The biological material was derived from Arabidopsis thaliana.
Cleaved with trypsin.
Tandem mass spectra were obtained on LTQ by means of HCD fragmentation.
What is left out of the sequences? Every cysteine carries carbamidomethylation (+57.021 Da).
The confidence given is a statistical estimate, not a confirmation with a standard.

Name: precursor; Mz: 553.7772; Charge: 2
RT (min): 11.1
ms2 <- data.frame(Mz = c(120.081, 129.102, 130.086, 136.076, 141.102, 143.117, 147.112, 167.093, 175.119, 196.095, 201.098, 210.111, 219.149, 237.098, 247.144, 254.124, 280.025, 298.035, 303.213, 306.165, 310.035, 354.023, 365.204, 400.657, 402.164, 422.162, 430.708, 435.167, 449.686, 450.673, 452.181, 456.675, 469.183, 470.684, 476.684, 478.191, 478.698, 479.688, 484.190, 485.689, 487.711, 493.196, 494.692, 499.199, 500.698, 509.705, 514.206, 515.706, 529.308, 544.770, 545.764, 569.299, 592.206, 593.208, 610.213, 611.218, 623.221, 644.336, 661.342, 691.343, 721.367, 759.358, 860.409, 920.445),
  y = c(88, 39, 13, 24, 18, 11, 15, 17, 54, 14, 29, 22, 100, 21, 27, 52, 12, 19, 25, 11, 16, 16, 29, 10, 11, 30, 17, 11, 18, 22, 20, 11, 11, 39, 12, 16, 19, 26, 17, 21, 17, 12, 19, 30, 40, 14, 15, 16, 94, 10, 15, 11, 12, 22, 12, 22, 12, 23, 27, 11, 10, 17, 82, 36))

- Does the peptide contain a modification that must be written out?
  No modification to report.

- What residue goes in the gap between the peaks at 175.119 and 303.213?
  It works out to 128.094, which fits lysine (K) (residue mass 128.095).

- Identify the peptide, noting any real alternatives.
  FVTDDPEKR (prob. 0.99)

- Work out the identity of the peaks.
  m/z 175.12: y1
m/z 303.21: y2
m/z 529.31: y4
m/z 644.34: y5
m/z 759.36: y6
m/z 860.41: y7
m/z 430.71: y7^2+
m/z 247.14: b2
m/z 219.15: a2
m/z 544.77: precursor-H2O^2+
m/z 120.08: imm F

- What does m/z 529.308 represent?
  m/z 529.308 is y4: the last 4 residues (PEKR), charge 1+.

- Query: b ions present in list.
  b2.

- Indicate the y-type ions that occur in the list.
  y1, y2, y4, y5, y6 and y7.

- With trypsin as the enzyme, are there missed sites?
  1 in total, after K8.